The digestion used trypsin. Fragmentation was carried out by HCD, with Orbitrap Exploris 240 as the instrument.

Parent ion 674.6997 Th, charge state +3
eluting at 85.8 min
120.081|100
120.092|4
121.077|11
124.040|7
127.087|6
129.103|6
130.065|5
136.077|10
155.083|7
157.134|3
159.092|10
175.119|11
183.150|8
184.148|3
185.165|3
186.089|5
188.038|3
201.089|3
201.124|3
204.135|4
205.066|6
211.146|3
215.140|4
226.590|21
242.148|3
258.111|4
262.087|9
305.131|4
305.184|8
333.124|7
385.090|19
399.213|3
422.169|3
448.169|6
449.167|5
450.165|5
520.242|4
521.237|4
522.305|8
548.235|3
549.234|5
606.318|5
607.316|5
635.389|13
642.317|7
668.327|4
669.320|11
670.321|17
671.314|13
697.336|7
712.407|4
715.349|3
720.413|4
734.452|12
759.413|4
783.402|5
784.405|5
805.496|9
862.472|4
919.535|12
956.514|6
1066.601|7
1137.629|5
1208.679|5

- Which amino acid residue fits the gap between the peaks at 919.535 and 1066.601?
  They sit 147.066 apart, and that matches phenylalanine (F) (residue mass 147.068).

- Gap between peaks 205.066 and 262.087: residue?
  Gap: 57.021 | Match: glycine (G) | Residue mass: 57.021

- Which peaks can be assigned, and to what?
  175.119: y1
522.305: y4
635.389: y5
734.452: y6
805.496: y7
919.535: y8
1066.601: y9
1137.629: y10
1208.679: y11
205.066: b2
262.087: b3
333.124: b4
715.349: b8
697.336: b8-H2O
305.131: a4
183.150: internal-PL-CO
186.089: internal-NA
201.124: internal-TV
211.146: internal-PL
120.081: F immonium

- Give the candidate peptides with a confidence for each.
  GM(ox)GAPLATVAAFNAVLFTVR
Estimated confidence: 0.99

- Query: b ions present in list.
  b2, b3, b4 and b8.

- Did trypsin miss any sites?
  It has none.

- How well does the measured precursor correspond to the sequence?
  The calculated m/z equals 674.6995; accordingly, the error equals +0.2 ppm.

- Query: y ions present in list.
  y1, y4, y5, y6, y7, y8, y9, y10 and y11.